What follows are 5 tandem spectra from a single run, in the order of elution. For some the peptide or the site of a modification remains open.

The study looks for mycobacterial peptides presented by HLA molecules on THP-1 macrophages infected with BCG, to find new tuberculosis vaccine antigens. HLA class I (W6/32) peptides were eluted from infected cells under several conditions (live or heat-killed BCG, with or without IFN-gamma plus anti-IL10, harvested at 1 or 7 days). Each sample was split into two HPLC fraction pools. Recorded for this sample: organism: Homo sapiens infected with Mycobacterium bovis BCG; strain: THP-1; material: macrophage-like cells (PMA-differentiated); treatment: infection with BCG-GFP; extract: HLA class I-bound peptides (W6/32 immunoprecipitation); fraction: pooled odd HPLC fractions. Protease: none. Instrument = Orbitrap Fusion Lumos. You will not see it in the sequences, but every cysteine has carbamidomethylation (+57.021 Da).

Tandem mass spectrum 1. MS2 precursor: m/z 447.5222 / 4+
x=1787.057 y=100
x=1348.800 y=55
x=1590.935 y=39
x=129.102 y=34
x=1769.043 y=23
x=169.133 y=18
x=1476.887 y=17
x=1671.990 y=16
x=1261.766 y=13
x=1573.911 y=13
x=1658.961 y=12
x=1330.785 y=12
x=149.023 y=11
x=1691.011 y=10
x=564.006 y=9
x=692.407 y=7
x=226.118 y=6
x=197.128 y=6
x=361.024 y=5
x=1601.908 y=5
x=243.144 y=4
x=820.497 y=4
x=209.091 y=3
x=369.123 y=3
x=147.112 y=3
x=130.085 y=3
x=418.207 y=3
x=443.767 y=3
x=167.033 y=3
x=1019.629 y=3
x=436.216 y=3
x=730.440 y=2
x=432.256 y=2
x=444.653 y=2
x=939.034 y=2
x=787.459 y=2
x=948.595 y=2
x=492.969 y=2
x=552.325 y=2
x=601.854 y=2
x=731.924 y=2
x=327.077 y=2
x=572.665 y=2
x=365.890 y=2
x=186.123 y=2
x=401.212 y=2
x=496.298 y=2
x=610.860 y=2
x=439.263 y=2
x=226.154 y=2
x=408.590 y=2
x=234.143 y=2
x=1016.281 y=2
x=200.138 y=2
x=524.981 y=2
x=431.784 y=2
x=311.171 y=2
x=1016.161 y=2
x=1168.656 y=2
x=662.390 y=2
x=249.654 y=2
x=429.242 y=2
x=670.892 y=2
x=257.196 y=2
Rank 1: unidentified

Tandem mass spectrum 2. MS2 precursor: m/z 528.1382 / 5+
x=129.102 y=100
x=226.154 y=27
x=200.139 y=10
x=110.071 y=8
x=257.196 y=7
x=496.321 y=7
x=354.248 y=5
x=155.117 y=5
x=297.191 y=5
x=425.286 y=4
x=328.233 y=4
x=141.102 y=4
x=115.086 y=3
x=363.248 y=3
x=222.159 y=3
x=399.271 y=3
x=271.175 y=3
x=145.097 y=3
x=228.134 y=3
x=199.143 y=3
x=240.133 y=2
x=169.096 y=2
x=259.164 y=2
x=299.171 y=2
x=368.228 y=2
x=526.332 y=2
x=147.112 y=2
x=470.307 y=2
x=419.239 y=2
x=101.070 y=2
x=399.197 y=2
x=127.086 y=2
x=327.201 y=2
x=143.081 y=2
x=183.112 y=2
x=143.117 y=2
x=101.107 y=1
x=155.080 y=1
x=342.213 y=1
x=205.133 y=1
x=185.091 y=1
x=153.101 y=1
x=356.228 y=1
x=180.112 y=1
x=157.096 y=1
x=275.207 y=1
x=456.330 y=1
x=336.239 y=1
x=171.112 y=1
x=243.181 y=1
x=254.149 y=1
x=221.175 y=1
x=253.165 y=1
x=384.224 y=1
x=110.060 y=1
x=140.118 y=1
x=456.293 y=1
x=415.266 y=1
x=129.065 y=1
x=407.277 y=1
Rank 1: no peptide assigned

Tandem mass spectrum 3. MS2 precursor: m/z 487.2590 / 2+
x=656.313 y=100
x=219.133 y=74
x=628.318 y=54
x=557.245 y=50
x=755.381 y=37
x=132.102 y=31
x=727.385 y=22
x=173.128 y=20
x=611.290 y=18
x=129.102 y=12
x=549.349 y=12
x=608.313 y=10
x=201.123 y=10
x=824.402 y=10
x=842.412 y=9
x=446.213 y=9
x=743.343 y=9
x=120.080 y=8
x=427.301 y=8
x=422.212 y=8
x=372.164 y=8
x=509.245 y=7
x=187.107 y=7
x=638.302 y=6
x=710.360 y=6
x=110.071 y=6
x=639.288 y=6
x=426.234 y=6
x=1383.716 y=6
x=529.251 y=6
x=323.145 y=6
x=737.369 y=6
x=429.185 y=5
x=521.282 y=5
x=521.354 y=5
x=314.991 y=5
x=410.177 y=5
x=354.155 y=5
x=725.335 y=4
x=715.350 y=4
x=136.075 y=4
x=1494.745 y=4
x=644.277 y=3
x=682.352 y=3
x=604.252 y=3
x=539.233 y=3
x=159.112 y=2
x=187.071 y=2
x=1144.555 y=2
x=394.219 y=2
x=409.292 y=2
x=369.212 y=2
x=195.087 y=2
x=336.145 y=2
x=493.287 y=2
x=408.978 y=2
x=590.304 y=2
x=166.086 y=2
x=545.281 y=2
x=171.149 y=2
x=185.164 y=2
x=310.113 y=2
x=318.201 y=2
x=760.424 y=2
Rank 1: FSHGQVVSL
P(correct): 0.95
Competing matches: none close
Chemical formula: C44H68N12O13
Error: +0.6 ppm
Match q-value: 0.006
Peak assignments: 132.102: y1, 219.133: y2, 318.201: y3, 372.164: b3, 429.185: b4, 557.245: b5, 656.313: b6, 755.381: b7, 842.412: b8, 201.123: y2-H2O, 354.155: b3-H2O, 539.233: b5-H2O, 638.302: b6-H2O, 639.288: b6-NH3, 737.369: b7-H2O, 824.402: b8-H2O, 529.251: a5, 628.318: a6, 727.385: a7, 159.112: int VS-CO, 187.107: int VS, 195.087: int HG, 323.145: int HGQ, 410.177: int SHGQ, 422.212: int HGQV, 110.071: Imm-H, 120.080: Imm-F

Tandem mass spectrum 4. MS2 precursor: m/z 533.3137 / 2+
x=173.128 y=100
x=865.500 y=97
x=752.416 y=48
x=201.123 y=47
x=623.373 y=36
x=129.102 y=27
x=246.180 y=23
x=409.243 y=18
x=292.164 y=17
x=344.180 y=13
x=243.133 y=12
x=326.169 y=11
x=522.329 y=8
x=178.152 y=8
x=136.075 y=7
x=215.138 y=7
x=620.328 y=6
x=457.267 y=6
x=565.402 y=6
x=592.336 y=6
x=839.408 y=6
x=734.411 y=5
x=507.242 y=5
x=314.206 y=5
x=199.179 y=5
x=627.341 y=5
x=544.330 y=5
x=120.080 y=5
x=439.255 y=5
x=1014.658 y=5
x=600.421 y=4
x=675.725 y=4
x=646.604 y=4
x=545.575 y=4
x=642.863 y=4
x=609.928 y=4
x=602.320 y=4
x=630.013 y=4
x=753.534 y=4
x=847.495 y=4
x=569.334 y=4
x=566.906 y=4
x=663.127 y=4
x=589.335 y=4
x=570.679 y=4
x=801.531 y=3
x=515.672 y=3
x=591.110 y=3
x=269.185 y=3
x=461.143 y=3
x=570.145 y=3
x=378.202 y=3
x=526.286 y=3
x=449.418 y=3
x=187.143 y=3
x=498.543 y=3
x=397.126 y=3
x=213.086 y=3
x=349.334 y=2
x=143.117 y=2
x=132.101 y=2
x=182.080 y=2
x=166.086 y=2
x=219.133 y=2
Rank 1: unknown

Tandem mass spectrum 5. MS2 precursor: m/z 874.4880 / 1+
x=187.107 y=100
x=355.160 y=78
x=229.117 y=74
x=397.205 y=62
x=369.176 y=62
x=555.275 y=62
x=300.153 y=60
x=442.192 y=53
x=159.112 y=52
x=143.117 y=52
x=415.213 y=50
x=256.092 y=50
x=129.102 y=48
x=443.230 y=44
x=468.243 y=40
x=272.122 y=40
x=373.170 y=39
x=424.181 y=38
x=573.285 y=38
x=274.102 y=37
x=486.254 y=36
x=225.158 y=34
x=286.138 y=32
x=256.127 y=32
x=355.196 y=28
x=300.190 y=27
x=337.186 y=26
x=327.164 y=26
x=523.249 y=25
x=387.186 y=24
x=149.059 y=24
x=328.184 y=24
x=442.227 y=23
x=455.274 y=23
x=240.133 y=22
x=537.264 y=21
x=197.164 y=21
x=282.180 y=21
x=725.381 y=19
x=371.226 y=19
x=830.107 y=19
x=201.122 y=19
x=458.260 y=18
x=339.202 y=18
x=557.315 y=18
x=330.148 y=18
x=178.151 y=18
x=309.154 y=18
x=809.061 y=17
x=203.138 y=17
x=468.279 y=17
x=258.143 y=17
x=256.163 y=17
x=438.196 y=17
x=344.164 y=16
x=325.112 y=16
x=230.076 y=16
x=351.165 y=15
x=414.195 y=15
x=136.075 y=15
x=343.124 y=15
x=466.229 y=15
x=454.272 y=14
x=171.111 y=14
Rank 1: SVIDASVAL
P(correct): 0.95
Competing matches: none close
Chemical formula: C38H67N9O14
Error: -0.0 ppm
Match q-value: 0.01
Peak assignments: 203.138: y2, 187.107: b2, 300.190: b3, 415.213: b4, 486.254: b5, 573.285: b6, 371.226: y4-H2O, 397.205: b4-H2O, 468.243: b5-H2O, 555.275: b6-H2O, 725.381: b8-H2O, 159.112: a2, 458.260: a5, 240.133: int ASV-H2O, 256.092: int DAS-H2O, 258.143: int ASV, 274.102: int DAS, 300.153: int IDA, 328.184: int VID, 373.170: int DASV, 387.186: int IDAS